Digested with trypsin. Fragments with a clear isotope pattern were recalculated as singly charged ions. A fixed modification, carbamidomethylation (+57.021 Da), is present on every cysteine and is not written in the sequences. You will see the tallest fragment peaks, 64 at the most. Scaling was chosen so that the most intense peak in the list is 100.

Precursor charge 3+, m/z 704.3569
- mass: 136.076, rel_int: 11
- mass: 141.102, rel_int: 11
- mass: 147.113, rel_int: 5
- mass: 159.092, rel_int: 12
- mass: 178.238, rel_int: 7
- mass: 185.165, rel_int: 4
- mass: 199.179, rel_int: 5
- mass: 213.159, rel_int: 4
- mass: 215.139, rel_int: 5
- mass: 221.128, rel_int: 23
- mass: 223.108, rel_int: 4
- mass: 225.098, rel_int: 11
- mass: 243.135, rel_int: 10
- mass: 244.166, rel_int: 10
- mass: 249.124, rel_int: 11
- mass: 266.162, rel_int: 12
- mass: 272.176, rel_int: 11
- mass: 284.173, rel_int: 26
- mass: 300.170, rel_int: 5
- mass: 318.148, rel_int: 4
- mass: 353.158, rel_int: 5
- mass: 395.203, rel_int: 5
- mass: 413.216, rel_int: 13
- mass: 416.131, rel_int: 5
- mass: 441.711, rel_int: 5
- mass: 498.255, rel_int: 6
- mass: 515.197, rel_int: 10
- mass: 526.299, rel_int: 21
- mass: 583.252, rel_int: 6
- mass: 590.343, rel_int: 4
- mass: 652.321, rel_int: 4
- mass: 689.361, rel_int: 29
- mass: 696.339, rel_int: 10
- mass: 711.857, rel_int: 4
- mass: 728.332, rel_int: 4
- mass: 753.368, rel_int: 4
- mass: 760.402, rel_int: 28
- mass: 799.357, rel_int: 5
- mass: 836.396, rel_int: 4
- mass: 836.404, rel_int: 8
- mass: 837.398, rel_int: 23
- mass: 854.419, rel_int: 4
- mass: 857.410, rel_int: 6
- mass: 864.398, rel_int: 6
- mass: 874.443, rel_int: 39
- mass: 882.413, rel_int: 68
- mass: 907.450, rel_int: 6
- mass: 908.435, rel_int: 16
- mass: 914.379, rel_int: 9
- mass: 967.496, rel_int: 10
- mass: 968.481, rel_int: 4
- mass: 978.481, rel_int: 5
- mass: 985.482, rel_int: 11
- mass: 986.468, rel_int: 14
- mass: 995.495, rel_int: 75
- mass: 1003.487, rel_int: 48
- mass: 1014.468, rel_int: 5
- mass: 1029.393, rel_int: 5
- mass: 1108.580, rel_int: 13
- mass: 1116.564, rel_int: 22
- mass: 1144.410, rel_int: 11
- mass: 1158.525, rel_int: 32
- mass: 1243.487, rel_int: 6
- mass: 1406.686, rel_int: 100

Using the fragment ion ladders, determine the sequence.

Precursor at m/z 704.3569 and 3+, hence neutral mass 2110.049 Da.

We read the y series from the C-terminus, starting from water plus a proton (19.018):
y1 147.113: +128.095 = K
y2 284.173: +137.060 = H
y3 413.216: +129.043 = E
y4 526.299: +113.083 = L/I
y5 689.361: +163.062 = Y
y6 760.402: +71.041 = A
y7 874.443: +114.041 = N
y8 1003.487: +129.044 = E
y9 1116.564: +113.077 = L/I
Last y ion to MH+: 994.49 = an open gap

With a proton (1.007) as the starting point, the b ladder from the N-terminus reads:
b2 300.170: +299.163 = a gap that may be L/I + W (this step gives no order)
b 652.321: +352.151 = an open gap
b 753.368: +101.047 = T
b 882.413: +129.045 = E
b 995.495: +113.082 = L/I
b 1108.580: +113.085 = L/I

These steps get as far as [299.163][352.151]TELLENAYLEHK, leaving the gaps open. L is written for L/I.

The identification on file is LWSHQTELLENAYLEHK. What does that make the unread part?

299.163 = LW (calculated 299.163)
352.151 = SHQ (calculated 352.150)
Whole peptide: calculated 2110.048 Da, measured 2110.049.

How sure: 99%
Annotated peaks:
| m/z | ion |
|---|---|
| 147.113 | y1 |
| 284.173 | y2 |
| 413.216 | y3 |
| 526.299 | y4 |
| 689.361 | y5 |
| 760.402 | y6 |
| 874.443 | y7 |
| 1003.487 | y8 |
| 1116.564 | y9 |
| 300.170 | b2 |
| 652.321 | b5 |
| 753.368 | b6 |
| 882.413 | b7 |
| 441.711 | b7++ |
| 995.495 | b8 |
| 498.255 | b8++ |
| 1108.580 | b9 |
| 711.857 | b12++ |
| 266.162 | y2-H2O |
| 395.203 | y3-H2O |
| 857.410 | y7-NH3 |
| 985.482 | y8-H2O |
| 986.468 | y8-NH3 |
| 854.419 | y14-NH3++ |
| 318.148 | b5-NH3++ |
| 864.398 | b7-H2O |
| 978.481 | b8-NH3 |
| 272.176 | a2 |
| 967.496 | a8 |
| 215.139 | int EL-CO |
| 225.098 | int SH |
| 243.135 | int EL |
| 353.158 | int SHQ |
| 136.076 | imm(Y) |
| 159.092 | imm(W) |